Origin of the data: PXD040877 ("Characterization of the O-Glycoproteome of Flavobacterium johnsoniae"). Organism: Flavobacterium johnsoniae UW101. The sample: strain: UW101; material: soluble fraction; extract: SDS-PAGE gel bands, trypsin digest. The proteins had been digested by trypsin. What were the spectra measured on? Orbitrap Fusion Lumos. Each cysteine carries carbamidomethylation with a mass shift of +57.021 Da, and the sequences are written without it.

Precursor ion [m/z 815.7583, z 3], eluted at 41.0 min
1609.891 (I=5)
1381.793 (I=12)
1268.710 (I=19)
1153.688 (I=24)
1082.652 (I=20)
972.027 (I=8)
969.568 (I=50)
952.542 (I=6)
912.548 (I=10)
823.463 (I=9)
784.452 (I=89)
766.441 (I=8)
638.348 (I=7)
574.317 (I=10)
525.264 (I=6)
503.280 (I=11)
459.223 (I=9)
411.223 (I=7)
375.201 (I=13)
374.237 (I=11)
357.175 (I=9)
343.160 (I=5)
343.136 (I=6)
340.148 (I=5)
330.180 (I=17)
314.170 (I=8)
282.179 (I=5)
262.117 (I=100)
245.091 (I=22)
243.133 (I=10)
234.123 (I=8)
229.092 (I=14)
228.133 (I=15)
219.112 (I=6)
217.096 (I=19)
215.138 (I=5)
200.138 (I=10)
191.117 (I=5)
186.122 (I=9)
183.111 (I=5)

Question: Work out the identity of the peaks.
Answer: y3 at 374.237; y4 at 503.280; y5 at 574.317; y7 at 784.452; y8 at 912.548; y9 at 969.568; y10 at 1082.652; y11 at 1153.688; y12 at 1268.710; y13 at 1381.793; y15 at 1609.891; b2 at 262.117; b3 at 375.201; y7-18 at 766.441; y9-17 at 952.542; b2-17 at 245.091; a2 at 234.123; internal GK at 186.122; internal AF-28 at 191.117; internal NL-28 at 200.138; internal LE-28 at 215.138; internal AF at 219.112; internal NL at 228.133; internal NN at 229.092; internal LE at 243.133; internal PLA at 282.179; internal LEA at 314.170; internal NNN at 343.136; internal NLD at 343.160; internal NLE at 357.175; internal PLAE at 411.223; internal PLAEN at 525.264; internal PLAENL at 638.348

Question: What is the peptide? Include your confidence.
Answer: FNLEAFNNNLDAIGKPLAENLK
P(correct): 99%

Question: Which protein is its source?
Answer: Peptidase family S33-like protein (Fjoh_1699, A5FJ84), residues 172 to 193.

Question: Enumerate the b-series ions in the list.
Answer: b2 and b3.